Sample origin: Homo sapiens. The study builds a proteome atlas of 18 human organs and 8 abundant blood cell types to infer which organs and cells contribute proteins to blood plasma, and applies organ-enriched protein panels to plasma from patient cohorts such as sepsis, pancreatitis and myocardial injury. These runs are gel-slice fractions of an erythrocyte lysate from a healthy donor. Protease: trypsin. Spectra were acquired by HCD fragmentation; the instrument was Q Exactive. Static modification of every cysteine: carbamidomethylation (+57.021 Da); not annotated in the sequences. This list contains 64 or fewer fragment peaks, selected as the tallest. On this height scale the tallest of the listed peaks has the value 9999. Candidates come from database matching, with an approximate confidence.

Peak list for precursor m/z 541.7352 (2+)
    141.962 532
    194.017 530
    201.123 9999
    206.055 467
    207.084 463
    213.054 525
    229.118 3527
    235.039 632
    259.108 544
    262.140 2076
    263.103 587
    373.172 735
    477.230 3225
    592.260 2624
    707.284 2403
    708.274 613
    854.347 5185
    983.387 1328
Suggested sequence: VEFDDSQDK (prob. 99%)
Calculated monoisotopic mass: 1081.4564 Da | Bond coverage: 6 of 8 | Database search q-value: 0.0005 | Taxon: Homo sapiens | Observed mass: 1081.456 Da | Cleavage: one end was not made by the enzyme | Order taken from the database: S6-Q7, D8-K9
Annotation: {"262.140": "y2 +DK", "477.230": "y4 +SQ", "592.260": "y5 +D", "707.284": "y6 +D", "854.347": "y7 +F", "983.387": "y8 +E", "229.118": "b2 +VE", "373.172": "y3-NH3", "201.123": "a2", "263.103": "FD internal"}